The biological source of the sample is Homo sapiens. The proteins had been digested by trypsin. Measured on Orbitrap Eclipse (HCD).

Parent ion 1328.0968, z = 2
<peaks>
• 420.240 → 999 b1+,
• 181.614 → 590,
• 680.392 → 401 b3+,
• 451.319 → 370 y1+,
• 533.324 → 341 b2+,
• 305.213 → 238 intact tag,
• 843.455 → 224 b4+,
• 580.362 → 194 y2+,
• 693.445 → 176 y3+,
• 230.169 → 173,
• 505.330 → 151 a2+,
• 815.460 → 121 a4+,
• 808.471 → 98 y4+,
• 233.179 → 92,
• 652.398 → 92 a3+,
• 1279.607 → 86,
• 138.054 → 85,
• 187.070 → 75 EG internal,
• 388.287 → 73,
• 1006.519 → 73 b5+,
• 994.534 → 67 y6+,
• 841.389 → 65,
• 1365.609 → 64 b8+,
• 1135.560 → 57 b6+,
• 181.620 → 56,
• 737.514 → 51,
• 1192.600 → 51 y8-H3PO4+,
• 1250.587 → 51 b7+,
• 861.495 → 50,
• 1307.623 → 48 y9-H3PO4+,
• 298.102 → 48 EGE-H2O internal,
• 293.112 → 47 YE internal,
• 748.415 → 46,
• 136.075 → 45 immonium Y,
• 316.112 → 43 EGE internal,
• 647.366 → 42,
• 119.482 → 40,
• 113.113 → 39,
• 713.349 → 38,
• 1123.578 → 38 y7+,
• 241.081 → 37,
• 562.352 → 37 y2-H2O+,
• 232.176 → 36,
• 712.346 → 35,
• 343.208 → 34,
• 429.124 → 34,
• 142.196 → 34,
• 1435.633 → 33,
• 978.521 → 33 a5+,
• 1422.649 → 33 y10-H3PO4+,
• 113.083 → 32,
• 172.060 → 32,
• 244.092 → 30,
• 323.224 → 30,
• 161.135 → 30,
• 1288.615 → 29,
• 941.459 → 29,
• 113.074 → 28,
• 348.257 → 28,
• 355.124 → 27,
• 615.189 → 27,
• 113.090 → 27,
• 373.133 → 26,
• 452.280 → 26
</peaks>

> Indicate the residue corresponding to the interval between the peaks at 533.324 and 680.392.
That is a gap of 147.068, so it matches phenylalanine (F) (residue mass 147.068).

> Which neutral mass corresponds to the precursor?
A neutral mass of 2654.179 Da follows from (m/z − 1.00728) × 2.

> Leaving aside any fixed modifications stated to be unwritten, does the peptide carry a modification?
Yes, this peptide has a TMTpro tag on the N-terminus, phosphorylation on S9 and a TMTpro tag on K16.

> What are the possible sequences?
#1 [TMTpro]-DIFYYEDDS[Phospho]EGEDIEK[TMTpro] [high]

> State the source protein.
Transcription termination factor 1 (TTF1, Q15361), residues 864 to 879.

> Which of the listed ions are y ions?
y1, y2, y3, y4, y6 and y7.

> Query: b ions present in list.
b1, b2, b3, b4, b5, b6, b7 and b8.

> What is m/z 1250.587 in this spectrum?
The signal at m/z 1250.587 is annotated b7+: the first 7 residues (DIFYYED), charge 1+.